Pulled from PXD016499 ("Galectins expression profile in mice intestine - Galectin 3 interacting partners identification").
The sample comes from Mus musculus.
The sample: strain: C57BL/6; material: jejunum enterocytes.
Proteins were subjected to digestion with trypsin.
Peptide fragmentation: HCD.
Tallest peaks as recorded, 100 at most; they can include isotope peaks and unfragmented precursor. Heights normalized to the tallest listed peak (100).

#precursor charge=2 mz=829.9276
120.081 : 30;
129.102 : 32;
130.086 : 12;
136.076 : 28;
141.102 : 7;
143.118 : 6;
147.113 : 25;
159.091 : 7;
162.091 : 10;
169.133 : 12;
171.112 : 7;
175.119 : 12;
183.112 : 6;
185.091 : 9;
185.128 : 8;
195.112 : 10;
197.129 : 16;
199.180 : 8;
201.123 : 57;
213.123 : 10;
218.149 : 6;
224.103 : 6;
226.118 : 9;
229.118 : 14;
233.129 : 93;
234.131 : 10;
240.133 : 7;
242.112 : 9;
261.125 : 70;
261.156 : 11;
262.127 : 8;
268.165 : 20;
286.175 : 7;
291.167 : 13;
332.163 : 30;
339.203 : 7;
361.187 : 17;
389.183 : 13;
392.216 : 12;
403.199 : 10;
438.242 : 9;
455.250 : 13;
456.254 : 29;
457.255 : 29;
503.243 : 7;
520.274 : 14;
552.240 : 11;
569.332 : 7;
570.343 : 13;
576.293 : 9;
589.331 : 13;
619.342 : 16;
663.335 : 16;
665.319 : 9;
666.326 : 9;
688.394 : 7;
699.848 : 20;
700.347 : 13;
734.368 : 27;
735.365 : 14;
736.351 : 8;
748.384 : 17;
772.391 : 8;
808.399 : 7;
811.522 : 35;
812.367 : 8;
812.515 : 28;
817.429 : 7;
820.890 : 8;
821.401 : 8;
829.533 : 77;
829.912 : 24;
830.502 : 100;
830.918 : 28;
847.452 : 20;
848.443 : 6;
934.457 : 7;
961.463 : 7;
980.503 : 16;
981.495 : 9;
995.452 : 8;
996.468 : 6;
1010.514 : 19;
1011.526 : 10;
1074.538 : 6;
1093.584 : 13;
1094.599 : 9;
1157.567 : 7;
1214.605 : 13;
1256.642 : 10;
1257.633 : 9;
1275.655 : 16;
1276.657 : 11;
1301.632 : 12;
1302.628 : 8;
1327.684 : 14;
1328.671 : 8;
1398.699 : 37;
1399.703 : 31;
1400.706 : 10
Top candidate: M[Oxidation]LAAYLYEVSQLKN (confident)
Share of listed intensity explained: 28%
Source protein: Cytosolic non-specific dipeptidase (Cndp2, Q9D1A2)
Neutral mass: 1657.841 Da
Interpreted peaks: 136.076 imm(Y), 197.129 b2-CH4SO+, 233.129 a2+, 234.131 a2+ 13C, 261.125 b2+, 261.156 y2+, 262.127 b2+ 13C, 268.165 b3-CH4SO+, 332.163 b3+, 339.203 b4-CH4SO+, 403.199 b4+, 589.331 y5+, 688.394 y6+, 817.429 y7+, 980.503 y8+, 1093.584 y9+, 1157.567 b10+, 1256.642 y10+, 1327.684 y11+, 1398.699 b12+, 1399.703 b12+ 13C, 1400.706 b12+ 13C2